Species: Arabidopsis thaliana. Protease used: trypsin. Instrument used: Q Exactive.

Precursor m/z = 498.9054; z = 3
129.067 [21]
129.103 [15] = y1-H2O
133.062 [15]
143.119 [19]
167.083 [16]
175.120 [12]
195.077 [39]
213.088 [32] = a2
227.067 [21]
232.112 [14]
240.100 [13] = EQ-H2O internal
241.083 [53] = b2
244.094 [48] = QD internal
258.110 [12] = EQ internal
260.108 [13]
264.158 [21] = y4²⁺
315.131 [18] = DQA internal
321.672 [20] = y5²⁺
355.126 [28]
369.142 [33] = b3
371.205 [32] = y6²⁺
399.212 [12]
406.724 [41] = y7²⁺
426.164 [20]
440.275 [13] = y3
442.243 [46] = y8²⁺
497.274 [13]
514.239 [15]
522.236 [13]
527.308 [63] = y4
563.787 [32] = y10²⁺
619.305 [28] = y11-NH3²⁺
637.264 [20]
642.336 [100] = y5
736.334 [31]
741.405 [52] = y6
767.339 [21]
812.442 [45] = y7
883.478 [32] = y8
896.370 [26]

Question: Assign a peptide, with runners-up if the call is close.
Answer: [Gln->pyro-Glu]-QEQDQAAVDSHRK
Estimated confidence: 0.99

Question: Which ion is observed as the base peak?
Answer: m/z 642.336 is identified as y5, representing the last 5 residues (DSHRK), charge 1+.

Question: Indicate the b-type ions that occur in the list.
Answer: b2 and b3.

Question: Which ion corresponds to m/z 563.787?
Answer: For m/z 563.787, the assignment is y10²⁺: the last 10 residues (DQAAVDSHRK), charge 2+.